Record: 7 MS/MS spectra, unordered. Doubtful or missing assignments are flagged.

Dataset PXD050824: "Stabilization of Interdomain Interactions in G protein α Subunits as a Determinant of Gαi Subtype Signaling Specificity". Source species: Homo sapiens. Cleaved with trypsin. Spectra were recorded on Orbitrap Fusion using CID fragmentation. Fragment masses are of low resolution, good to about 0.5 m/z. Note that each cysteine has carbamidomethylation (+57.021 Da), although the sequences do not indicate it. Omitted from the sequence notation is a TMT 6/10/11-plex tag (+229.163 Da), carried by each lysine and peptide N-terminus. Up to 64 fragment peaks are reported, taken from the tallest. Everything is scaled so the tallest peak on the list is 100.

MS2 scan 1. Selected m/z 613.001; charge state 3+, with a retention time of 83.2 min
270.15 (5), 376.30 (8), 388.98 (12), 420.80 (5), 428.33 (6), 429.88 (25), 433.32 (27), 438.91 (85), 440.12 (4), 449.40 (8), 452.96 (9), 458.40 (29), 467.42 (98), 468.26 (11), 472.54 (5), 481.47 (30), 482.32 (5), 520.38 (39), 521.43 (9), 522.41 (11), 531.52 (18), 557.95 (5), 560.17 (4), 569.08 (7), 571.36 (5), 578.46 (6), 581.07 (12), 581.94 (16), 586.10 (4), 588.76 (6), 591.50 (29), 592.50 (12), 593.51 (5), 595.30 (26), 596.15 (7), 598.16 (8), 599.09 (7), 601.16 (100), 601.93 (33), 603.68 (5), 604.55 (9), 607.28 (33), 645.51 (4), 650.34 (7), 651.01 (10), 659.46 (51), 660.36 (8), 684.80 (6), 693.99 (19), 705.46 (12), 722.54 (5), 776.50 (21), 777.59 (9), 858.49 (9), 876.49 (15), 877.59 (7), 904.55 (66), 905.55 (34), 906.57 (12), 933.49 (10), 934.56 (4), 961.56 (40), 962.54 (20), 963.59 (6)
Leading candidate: VVYNAQGPN(+0.98)GSSGK
Estimated confidence: 0.95
Chemical formula: C74[13C]8H131N19[15N]2O26; Neutral mass: 1835.981 Da; Residues the ladder does not order: V1-V2, N4-A5, P8-S11
Fragment assignments:
  376.30 y1
  433.32 y2
  520.38 y3
  876.49 y7
  438.91 y7^2
  933.49 y8
  467.42 y8^2
  531.52 y9^2
  428.33 b2
  591.50 b3
  776.50 b5
  904.55 b6
  452.96 b6^2
  961.56 b7
  481.47 b7^2
  659.46 b11^2
  858.49 y7-H2O
  429.88 y7-H2O^2
  458.40 y8-H2O^2
  522.41 y9-H2O^2
  578.46 b9-H2O^2
  650.34 b11-H2O^2
  693.99 b12-H2O^2
  722.54 b13-H2O^2
  705.46 b4 or y12^2
  521.43 y3 13C
  592.50 b3 13C
  777.59 b5 13C
  877.59 y7 13C
  905.55 b6 13C
  934.56 y8 13C
  962.54 b7 13C

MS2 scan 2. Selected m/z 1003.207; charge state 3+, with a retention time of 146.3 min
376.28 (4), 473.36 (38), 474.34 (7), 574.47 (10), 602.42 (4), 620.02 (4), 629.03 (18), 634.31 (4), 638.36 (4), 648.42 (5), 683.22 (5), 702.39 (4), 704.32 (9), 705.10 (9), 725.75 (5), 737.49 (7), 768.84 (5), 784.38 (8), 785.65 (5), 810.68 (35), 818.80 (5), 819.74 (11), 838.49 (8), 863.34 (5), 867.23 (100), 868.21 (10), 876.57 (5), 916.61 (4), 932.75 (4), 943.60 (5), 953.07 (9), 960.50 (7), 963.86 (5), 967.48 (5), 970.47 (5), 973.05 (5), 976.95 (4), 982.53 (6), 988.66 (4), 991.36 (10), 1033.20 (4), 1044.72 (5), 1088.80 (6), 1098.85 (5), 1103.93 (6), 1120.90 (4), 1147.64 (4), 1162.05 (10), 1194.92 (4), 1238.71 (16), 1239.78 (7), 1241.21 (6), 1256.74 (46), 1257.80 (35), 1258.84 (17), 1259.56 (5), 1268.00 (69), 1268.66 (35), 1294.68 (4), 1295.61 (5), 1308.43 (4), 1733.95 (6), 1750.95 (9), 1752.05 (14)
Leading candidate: VLQQFAACFLETLPAQEEQTPK via the M+1 peak
Estimated confidence: 0.90
Chemical formula: C130[13C]8H218N30[15N]2O40S; Neutral mass: 3006.599 Da (M+1 peak); Residues the ladder does not order: V1-A6, A7-C8, E11-T12, P14-Q16
Fragment assignments:
  376.28 y1
  473.36 y2
  574.47 y3
  702.39 y4
  960.50 y6
  1256.74 y9
  629.03 y9^2
  916.61 b6
  1147.64 b8
  1294.68 b9
  704.32 b10^2
  819.74 b12^2
  1750.95 b13
  1268.00 b20^2
  943.60 y6-NH3
  1238.71 y9-H2O
  810.68 b12-H2O^2
  1733.95 b13-NH3
  867.23 b13-H2O^2
  474.34 y2 13C
  1257.80 y9 13C

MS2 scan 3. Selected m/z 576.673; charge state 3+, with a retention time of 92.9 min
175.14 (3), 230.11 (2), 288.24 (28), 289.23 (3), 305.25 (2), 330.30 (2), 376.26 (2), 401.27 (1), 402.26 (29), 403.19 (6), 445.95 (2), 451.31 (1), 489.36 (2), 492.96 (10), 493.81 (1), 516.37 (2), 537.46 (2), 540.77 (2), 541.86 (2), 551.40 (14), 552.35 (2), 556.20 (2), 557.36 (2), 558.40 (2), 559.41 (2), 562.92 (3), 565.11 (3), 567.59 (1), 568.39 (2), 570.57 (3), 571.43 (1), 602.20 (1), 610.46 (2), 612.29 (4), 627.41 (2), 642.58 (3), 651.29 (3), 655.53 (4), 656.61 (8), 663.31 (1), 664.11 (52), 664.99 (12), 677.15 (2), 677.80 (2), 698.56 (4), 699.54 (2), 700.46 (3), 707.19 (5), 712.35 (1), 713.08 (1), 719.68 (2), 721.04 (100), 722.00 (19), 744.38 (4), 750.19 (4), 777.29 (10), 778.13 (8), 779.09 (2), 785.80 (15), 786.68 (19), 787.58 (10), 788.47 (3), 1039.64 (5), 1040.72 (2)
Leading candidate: GN(+0.98)NVEKPLELR
Estimated confidence: 0.85
Could also be: GNN(+0.98)VEKPLELR (0.10)
Chemical formula: C70[13C]8H132N18[15N]2O23; Neutral mass: 1726.997 Da; Residues the ladder does not order: G1-N2, V4-E5, P7-L8
Fragment assignments (best match):
  175.14 y1
  288.24 y2
  627.41 y5
  492.96 y6^2
  664.11 y9^2
  402.26 b2
  516.37 b3
  744.38 b5
  551.40 b6^2
  656.61 b8^2
  721.04 b9^2
  777.29 b10^2
  403.19 b2 13C

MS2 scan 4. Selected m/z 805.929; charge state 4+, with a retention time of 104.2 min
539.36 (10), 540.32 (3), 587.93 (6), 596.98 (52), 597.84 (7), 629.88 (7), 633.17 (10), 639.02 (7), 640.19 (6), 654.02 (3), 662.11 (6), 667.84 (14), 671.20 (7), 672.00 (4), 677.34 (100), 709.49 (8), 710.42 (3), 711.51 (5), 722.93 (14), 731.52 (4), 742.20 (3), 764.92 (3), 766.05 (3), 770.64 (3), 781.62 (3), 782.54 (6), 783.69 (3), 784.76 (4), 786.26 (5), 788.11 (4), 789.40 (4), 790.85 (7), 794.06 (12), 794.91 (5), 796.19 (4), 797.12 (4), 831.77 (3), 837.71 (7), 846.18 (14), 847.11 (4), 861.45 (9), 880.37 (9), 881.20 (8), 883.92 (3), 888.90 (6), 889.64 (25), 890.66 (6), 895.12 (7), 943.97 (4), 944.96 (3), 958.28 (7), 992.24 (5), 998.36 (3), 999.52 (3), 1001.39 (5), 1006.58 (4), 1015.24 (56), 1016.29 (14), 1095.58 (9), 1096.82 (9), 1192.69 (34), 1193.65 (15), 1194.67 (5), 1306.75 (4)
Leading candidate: VSAGR(+14.02)GSISSGLEFVSHNPPSEAATPPVAR
Estimated confidence: 0.70
Neutral mass: 3219.687 Da
Fragment assignments:
  539.36 y5
  711.51 y7
  782.54 y8
  1095.58 y11
  1192.69 y12
  596.98 y12^2
  1306.75 y13
  766.05 y15^2
  846.18 b15^2
  889.64 b16^2
  1015.24 b18^2
  677.34 b18^3
  861.45 b24^3
  540.32 y5 13C
  783.69 y8 13C
  1193.65 y12 13C

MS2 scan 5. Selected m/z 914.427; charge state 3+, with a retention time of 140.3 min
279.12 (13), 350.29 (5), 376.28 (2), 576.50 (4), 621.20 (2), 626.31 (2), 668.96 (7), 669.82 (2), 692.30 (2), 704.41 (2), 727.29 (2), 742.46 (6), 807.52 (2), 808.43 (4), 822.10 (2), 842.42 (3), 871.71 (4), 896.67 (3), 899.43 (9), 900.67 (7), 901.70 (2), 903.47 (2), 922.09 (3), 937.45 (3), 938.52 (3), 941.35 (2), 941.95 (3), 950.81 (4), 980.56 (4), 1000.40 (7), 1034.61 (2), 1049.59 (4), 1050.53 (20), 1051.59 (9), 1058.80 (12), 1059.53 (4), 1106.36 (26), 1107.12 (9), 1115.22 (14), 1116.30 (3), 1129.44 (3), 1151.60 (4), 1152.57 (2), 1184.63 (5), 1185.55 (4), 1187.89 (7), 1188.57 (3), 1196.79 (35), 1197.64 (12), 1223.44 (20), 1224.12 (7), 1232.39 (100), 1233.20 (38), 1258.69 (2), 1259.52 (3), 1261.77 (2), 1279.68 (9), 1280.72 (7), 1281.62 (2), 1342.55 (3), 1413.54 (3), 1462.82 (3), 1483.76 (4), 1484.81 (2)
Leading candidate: AYSQEEITQGFEETGDTLYAPY
Estimated confidence: 0.90
Chemical formula: C120[13C]4H178N25[15N]O44; Neutral mass: 2740.259 Da; Residues the ladder does not order: A1-E5, G10-F11, P21-Y22
Fragment assignments:
  279.12 y2
  350.29 y3
  626.31 y5
  727.29 y6
  842.42 y7
  899.43 y8
  1000.40 y9
  1129.44 y10
  1258.69 y11
  808.43 b5
  937.45 b6
  1050.53 b7
  1151.60 b8
  1279.68 b9
  1483.76 b11
  742.46 b11^2
  922.09 b14^2
  1058.80 b17^2
  1115.22 b18^2
  1196.79 b19^2
  1232.39 b20^2
  1049.59 b17-H2O^2
  1106.36 b18-H2O^2
  1223.44 b20-H2O^2 or b20-NH3^2
  1051.59 b7 13C
  1152.57 b8 13C
  1484.81 b11 13C

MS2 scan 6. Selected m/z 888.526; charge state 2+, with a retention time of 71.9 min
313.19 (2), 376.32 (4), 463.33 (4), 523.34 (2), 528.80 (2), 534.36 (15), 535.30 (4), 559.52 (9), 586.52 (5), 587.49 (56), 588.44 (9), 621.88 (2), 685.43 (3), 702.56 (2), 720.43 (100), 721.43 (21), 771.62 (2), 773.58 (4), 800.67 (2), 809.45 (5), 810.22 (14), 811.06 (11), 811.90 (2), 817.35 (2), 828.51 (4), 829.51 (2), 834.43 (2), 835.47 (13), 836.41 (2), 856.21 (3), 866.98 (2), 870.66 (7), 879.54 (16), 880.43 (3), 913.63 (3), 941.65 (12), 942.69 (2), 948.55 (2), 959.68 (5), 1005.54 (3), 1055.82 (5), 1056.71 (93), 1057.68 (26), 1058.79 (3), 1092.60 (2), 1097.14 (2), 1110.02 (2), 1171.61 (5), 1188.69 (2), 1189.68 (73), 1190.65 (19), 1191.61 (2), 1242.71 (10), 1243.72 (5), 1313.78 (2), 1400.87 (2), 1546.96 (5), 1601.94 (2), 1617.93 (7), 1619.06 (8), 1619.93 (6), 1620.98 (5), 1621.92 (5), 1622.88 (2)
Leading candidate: KPSGLN(+0.98)GEASK
Estimated confidence: 0.99
Chemical formula: C69[13C]12H137N16[15N]3O24; Neutral mass: 1775.037 Da; Residues the ladder does not order: G7-E8
Fragment assignments:
  376.32 y1
  463.33 y2
  534.36 y3
  720.43 y5
  835.47 y6
  948.55 y7
  1005.54 y8
  1092.60 y9
  1189.68 y10
  587.49 b1
  771.62 b3
  828.51 b4
  941.65 b5
  1056.71 b6
  1242.71 b8
  1313.78 b9
  1400.87 b10
  702.56 y5-H2O
  1171.61 y10-H2O
  559.52 a1
  913.63 a5
  879.54 parent-H2O^2
  535.30 y3 13C
  588.44 b1 13C
  721.43 y5 13C
  829.51 b4 13C
  836.41 y6 13C
  942.69 b5 13C
  1057.68 b6 13C
  1190.65 y10 13C
  1243.72 b8 13C

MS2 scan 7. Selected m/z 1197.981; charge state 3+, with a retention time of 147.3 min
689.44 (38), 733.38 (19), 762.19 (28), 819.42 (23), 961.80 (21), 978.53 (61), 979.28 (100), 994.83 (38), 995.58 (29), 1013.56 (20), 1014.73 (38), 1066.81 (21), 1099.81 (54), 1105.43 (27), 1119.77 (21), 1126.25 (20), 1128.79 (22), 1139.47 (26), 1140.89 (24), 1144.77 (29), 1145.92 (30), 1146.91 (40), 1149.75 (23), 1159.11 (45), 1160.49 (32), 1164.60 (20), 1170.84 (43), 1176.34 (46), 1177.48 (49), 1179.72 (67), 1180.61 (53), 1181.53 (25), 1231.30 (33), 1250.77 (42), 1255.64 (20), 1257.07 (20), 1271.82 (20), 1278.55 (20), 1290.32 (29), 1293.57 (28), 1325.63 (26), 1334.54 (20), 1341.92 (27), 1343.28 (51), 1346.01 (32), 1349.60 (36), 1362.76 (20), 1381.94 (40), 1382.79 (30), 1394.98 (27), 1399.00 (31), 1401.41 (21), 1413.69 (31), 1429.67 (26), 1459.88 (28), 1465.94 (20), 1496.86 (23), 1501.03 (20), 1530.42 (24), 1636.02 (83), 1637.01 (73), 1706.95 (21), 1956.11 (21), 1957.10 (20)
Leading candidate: VAMNVYELSSAAGLPCEIDPALVVALSSQK via the M+1 peak
Estimated confidence: 0.40
Neutral mass: 3590.921 Da (M+1 peak)
Fragment assignments:
  961.80 y7
  1341.92 y11
  1956.11 y16
  978.53 y16^2
  1278.55 y23^2
  1149.75 b8
  1465.94 b12
  1636.02 b14
  1501.03 b27^2
  1257.07 b22-H2O^2
  1637.01 b14 13C
  1957.10 y16 13C